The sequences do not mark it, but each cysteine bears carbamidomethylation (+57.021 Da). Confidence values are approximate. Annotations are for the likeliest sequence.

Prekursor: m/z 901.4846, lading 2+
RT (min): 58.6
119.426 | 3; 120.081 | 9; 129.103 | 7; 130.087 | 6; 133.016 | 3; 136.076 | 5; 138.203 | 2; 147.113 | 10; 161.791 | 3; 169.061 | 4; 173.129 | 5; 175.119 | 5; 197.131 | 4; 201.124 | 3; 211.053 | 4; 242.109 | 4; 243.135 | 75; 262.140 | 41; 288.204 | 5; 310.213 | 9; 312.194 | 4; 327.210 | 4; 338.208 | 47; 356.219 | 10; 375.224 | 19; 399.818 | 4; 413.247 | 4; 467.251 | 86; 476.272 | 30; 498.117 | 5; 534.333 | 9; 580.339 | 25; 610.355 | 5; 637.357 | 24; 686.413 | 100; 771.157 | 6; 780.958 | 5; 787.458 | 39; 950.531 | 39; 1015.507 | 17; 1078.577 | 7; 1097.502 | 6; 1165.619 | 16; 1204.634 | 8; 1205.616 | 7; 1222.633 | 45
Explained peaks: 147.113 -> y1+; 262.140 -> y2+; 375.224 -> y3+; 476.272 -> y4+; 686.413 -> y6+; 787.458 -> y7+; 950.531 -> y8+; 1078.577 -> y9+; 1165.619 -> y10+; 1222.633 -> y11+; 338.208 -> b3+; 467.251 -> b4+; 580.339 -> b5+; 637.357 -> b6+; 1015.507 -> b9+; 129.103 -> y1-H2O+; 130.087 -> y1-NH3+; 1204.634 -> y11-H2O+; 1205.616 -> y11-NH3+; 197.131 -> a2+; 310.213 -> a3+; 243.135 -> internal LE; 312.194 -> internal TPL; 356.219 -> internal LLE; 136.076 -> imm. Y
ID: [-17.0265]-QLLELGSQYTPLTIDK
Probability: 99%
Modified residues: cyclisation to pyroglutamate on the N-terminus
Formula: C82H132N18O27
Theoretical neutral mass: 1800.9509 Da
Error: +2.1 ppm
Share of listed intensity explained: 88%
Bond coverage: 12 of 15
Taxon: Homo sapiens
Precursor neutral mass: 1800.955 Da

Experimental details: The sample analysed here came from Homo sapiens. The peptide ions were fragmented by HCD.